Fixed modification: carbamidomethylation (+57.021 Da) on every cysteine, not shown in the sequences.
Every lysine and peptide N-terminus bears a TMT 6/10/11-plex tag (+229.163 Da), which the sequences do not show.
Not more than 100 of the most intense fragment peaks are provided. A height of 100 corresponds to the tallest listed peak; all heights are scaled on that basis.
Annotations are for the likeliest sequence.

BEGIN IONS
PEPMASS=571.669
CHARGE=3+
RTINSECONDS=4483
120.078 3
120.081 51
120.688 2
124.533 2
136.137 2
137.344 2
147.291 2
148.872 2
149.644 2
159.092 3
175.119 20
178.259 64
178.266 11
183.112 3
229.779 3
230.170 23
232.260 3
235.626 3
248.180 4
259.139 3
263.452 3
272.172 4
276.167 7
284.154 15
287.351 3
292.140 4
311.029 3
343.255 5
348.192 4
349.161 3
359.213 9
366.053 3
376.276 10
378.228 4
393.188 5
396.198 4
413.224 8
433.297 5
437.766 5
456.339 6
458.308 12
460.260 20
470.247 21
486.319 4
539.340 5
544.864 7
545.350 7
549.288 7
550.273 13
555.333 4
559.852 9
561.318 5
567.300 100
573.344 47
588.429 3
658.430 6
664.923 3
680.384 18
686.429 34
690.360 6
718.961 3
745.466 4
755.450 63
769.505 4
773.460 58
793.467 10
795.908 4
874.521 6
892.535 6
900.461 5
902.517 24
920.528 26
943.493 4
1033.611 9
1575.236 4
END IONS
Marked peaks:
175.119 → y1
276.167 → y2
413.224 → y3
470.247 → y4
235.626 → y4 2+
567.300 → y5
284.154 → y5 2+
680.384 → y6
793.467 → y7
359.213 → b1
460.260 → b2
573.344 → b3
686.429 → b4
773.460 → b5
920.528 → b6
1033.611 → b7
259.139 → y2-NH3
396.198 → y3-NH3
549.288 → y5-H2O
550.273 → y5-NH3
555.333 → b3-H2O
755.450 → b5-H2O
902.517 → b6-H2O
545.350 → a3
658.430 → a4
745.466 → a5
892.535 → a6
292.140 → PGH internal
348.192 → LSF internal
393.188 → PGHT internal
120.081 → immonium F
230.170 → tag ion
Rank 1: ETLLSFLLPGHTR, probability 0.99
Explained intensity: 72%
Bond coverage: 12 of 12

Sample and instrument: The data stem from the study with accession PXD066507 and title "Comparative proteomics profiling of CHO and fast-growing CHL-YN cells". The biological source of the sample is Cricetulus griseus. Sample details: tmt channels: CHO-K1-IgG cells, CHL-YN-IgG cells, lung tissue (triplicates); fraction: 23. Digested with trypsin. Measured on Orbitrap Fusion Lumos (HCD).